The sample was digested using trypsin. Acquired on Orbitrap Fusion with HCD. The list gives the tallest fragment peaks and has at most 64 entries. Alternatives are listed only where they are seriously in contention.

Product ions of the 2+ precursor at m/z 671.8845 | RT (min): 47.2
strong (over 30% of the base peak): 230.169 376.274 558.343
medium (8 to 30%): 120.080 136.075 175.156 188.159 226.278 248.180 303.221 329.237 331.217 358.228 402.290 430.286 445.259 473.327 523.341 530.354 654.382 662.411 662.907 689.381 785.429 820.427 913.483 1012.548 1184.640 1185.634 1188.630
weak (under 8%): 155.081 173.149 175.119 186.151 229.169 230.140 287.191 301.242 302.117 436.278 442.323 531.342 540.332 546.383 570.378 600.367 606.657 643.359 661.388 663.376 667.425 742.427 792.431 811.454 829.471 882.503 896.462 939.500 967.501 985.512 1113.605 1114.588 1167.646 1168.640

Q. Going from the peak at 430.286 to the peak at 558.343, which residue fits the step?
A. The match is glutamine (Q): gap 128.057, residue mass 128.059.

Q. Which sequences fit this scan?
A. (+229.16)-TVQMMFK(+229.16) (99%)

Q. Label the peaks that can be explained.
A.
120.080	imm F
230.169	whole tag
303.221	a_1+
331.217	b_1+
376.274	y_1+
402.290	a_2+
430.286	b_2+
523.341	y_2+
530.354	a_3+
540.332	b_3-H2O+
558.343	b_3+
654.382	y_3+
661.388	a_4+
663.376	precursor-NH3++
689.381	b_4+
785.429	y_4+
792.431	a_5+
820.427	b_5+
896.462	y_5-NH3+
913.483	y_5+
939.500	a_6+
967.501	b_6+
1012.548	y_6+

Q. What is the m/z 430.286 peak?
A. The peak at m/z 430.286 belongs to b_2+, i.e. the first 2 residues (TV), charge 1+.

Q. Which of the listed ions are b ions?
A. b1, b2, b3, b4, b5 and b6.